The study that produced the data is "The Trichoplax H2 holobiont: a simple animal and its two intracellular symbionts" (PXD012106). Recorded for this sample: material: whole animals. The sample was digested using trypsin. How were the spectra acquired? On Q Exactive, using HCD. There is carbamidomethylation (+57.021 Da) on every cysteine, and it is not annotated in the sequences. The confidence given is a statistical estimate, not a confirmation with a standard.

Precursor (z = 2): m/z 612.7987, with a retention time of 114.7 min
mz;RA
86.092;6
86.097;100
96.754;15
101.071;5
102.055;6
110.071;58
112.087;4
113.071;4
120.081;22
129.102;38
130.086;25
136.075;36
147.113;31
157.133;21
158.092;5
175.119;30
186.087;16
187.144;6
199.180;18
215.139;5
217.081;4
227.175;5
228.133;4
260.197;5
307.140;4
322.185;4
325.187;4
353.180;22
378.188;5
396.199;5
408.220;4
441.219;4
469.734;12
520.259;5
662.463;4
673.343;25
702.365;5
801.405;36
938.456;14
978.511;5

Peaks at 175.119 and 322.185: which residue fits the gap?
The gap amounts to 147.066; the matching residue is phenylalanine (F) at residue mass 147.068.

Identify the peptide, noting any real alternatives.
* ANTHQFGFFR (confidence 0.99)

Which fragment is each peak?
[(175.119, "y1"), (322.185, "y2"), (673.343, "y5"), (801.405, "y6"), (938.456, "y7"), (469.734, "y7 2+"), (520.259, "y8 2+"), (186.087, "b2"), (158.092, "a2"), (101.071, "immonium Q"), (110.071, "immonium H"), (112.087, "immonium R-NH3"), (120.081, "immonium F")]

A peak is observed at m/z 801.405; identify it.
m/z 801.405: y6, the last 6 residues (QFGFFR), charge 1+.

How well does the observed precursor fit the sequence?
Theoretical m/z 612.7991; mass error -0.6 ppm.